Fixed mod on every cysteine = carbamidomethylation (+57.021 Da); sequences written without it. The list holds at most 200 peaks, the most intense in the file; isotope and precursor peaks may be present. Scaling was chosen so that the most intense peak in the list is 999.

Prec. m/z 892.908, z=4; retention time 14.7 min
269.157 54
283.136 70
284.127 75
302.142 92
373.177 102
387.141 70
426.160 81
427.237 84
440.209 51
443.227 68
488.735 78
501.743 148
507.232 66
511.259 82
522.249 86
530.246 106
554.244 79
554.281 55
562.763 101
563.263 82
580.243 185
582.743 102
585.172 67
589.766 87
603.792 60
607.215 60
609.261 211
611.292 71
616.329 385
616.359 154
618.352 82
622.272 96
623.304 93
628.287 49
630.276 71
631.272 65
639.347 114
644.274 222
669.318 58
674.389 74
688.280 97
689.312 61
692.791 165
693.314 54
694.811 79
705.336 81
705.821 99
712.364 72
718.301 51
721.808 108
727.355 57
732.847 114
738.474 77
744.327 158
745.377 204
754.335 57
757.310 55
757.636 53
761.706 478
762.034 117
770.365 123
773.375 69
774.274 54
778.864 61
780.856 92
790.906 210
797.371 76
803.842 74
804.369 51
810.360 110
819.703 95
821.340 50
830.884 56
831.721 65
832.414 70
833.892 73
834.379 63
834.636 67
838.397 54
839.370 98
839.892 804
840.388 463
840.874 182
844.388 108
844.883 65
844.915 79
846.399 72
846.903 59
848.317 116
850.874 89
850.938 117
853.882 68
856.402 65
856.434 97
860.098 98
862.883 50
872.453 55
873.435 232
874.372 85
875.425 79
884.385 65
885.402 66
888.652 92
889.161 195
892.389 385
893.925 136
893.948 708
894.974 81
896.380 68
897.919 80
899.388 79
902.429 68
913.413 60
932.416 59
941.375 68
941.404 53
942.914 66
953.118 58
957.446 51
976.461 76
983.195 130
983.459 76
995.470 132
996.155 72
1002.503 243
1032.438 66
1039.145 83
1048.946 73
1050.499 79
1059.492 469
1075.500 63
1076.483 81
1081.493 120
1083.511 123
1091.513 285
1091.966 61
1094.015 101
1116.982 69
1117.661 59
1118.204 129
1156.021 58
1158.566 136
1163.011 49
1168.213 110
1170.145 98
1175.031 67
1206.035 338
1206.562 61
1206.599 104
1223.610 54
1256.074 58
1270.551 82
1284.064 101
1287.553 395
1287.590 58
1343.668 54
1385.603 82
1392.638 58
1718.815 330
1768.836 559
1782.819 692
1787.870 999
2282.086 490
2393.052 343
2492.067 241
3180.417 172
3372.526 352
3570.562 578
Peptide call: AGAEEEEEKGEGAPGEEGKPDVQSVGEQEPTEAAK
Estimated confidence: high, 90%
Alternatives: none
PTMs: none
Molecular formula: C146H230N40O64
Monoisotopic mass: 3567.5973 Da
Intensity explained: 21%
Bonds covered: 12 of 34
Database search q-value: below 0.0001
From protein: Zinc finger CCCH domain-containing protein 18 (Zc3h18, Q0P678)
Location: 146-180
Precursor neutral mass: 3567.603 Da
Ion assignments:
- y6, 616.329
- y7, 745.377
- y8, 873.435
- y9²⁺, 501.743
- y10, 1059.492
- y10²⁺, 530.246
- y11, 1158.566
- y12²⁺, 623.304
- y22, 2282.086
- b11²⁺, 580.243
- b13, 1287.553
- b13²⁺, 644.274
- b14²⁺, 692.791
- b19²⁺, 942.914
- b21²⁺, 1048.946
- b24²⁺, 1206.035
- b24³⁺, 804.369
- b26²⁺, 1284.064
- b26³⁺, 856.402
- b27³⁺, 899.388
- y7-H2O, 727.355
- y16-H2O²⁺, 833.892
- y16-NH3²⁺, 834.379
- b24-H2O, 2393.052
- p-NH3⁴⁺, 888.652
- PGE internal, 284.127

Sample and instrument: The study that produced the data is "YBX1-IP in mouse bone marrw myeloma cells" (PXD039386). The material is from Mus musculus. Sample details: material: bone marrow myeloma cells; treatment: immunoprecipitation with anti-YBX1 antibody; extract: YBX1 immunoprecipitate, in-gel trypsin digest. The enzyme used for digestion was trypsin. The instrument was Q Exactive HF, and the fragmentation method was CID.